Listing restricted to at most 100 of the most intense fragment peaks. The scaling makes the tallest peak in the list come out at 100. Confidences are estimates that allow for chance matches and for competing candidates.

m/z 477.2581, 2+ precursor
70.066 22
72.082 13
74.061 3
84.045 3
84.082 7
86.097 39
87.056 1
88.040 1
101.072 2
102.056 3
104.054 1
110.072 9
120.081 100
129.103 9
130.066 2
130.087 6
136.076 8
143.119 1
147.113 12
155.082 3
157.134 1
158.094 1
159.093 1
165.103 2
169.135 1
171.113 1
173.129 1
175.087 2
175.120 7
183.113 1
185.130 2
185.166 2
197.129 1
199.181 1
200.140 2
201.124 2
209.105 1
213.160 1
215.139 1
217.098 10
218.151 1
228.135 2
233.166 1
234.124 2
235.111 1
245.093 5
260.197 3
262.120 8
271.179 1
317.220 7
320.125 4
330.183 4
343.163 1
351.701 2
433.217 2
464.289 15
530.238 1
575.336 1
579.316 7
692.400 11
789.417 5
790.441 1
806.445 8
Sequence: FNLDFGLK (prob. 0.99)
Modifications: none
Mass error: -0.2 ppm
Intensity explained: 68%
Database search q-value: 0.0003
Protein match: Aminopeptidase N (pepN1, A0ABY3YV62)
Protein positions: 81-88
Taxon: Streptomyces rimosus
Neutral mass: 952.502 Da
Peak identities: 147.11 (y1); 260.20 (y2); 317.22 (y3); 464.29 (y4); 579.32 (y5); 692.40 (y6); 806.45 (y7); 262.12 (b2); 129.10 (y1-H2O); 130.09 (y1-NH3); 789.42 (y7-NH3); 245.09 (b2-NH3); 234.12 (a2); 143.12 (int GL-CO); 171.11 (int GL); 200.14 (int NL-CO); 228.14 (int NL); 320.13 (int DFG); 343.16 (int NLD); 84.08 (imm. K-NH3); 86.10 (imm. L/I); 87.06 (imm. N); 88.04 (imm. D); 120.08 (imm. F)

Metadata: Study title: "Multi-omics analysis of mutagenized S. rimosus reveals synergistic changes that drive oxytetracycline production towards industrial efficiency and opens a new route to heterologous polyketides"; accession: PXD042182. The sample is from Streptomyces rimosus subsp. rimosus. Recorded for this sample: material: cells. The proteins had been digested by trypsin. The mass spectrometer used for acquisition was Q Exactive HF. These are deconvoluted peaks, so an ion of higher charge, the precursor included, can appear at its 1+ m/z.